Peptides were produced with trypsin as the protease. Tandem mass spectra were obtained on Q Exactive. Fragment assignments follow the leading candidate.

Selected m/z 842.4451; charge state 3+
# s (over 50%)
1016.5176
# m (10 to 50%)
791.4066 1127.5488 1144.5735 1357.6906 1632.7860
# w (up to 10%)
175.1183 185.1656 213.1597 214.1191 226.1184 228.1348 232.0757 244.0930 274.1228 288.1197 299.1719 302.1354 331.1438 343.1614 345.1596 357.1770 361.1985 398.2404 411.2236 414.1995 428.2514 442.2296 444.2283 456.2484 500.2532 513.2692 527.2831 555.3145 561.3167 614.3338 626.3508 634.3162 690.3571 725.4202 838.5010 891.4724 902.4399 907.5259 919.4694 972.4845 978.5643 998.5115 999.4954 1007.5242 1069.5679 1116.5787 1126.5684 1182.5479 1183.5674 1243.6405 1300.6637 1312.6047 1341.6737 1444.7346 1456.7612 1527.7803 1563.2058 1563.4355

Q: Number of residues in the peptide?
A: Its length is 24 residues.

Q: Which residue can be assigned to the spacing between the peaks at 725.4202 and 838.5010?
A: The separation is 113.0808, consistent with leucine or isoleucine (L/I) at residue mass 113.0841.

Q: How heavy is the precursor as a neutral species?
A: With 1.00728 as the proton mass, (m/z − 1.00728) × 3 = 2524.313 Da.

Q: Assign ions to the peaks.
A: 175.1183 is y1 | 361.1985 is y2 | 561.3167 is y4 | 690.3571 is y5 | 791.4066 is y6 | 919.4694 is y7 | 1016.5176 is y8 | 1144.5735 is y9 | 1243.6405 is y10 | 1300.6637 is y11 | 1357.6906 is y12 | 1456.7612 is y13 | 1527.7803 is y14 | 213.1597 is b2 | 456.2484 is b5 | 555.3145 is b6 | 626.3508 is b7 | 725.4202 is b8 | 838.5010 is b9 | 1069.5679 is b11 | 902.4399 is y7-NH3 | 998.5115 is y8-H2O | 999.4954 is y8-NH3 | 500.2532 is y8-NH3²⁺ | 1126.5684 is y9-H2O | 1127.5488 is y9-NH3 | 185.1656 is a2 | 428.2514 is a5 | 214.1191 is VGG internal | 226.1184 is QP internal | 228.1348 is VQ internal | 232.0757 is C[+57.0215]A internal | 244.0930 is DGA internal | 274.1228 is LC[+57.0215] internal | 299.1719 is GAVA internal | 331.1438 is C[+57.0215]AV internal | 343.1614 is DGAV internal | 345.1596 is LC[+57.0215]A internal | 357.1770 is LDGA internal | 444.2283 is AVLC[+57.0215] internal

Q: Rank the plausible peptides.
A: VLDGAVAVLC[+57.0215]AVGGVQPQTETVWR
Assignment confidence: 99%

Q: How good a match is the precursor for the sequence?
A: The expected m/z is 842.4442, making the error +1.1 ppm.

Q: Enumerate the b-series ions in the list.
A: b2, b5, b6, b7, b8, b9 and b11.

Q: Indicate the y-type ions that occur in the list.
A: y1, y2, y4, y5, y6, y7, y8, y9, y10, y11, y12, y13 and y14.

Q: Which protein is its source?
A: Elongation factor G (fusA, A0A0B7GWM9, Treponema phagedenis), residues 93 to 116.